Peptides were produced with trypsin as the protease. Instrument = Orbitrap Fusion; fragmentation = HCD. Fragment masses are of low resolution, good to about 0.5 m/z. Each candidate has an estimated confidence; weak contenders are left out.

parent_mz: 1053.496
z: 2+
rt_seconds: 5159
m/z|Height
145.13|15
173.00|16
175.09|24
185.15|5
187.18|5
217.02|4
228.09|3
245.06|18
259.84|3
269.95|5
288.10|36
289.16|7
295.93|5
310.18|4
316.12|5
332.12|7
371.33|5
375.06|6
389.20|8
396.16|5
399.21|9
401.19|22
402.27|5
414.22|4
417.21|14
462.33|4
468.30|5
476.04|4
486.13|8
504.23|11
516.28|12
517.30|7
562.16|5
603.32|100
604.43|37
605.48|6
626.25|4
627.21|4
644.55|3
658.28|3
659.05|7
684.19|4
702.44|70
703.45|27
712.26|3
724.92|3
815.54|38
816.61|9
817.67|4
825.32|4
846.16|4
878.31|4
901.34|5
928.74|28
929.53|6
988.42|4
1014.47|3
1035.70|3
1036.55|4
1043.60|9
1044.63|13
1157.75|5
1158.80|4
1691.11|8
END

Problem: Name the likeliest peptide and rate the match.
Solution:
* TADESGDDGTNDLLVSDIIR	0.99

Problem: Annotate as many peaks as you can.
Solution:
mz,ion
175.09,y1
401.19,y3
516.28,y4
603.32,y5
702.44,y6
815.54,y7
928.74,y8
1043.60,y9
1157.75,y10
173.00,b2
417.21,b4
504.23,b5
269.95,b3-H2O
399.21,b4-H2O
486.13,b5-H2O
145.13,a2
389.20,a4
476.04,a5
288.10,y2 or b3
1044.63,p-H2O²⁺
402.27,y3 isotope
604.43,y5 isotope
703.45,y6 isotope
816.61,y7 isotope
1158.80,y10 isotope

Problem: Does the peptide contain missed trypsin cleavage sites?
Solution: No missed cleavages.

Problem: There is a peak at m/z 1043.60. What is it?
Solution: The m/z 1043.60 peak is y9, meaning the last 9 residues (DLLVSDIIR), charge 1+.

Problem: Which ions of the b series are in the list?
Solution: b2, b4 and b5.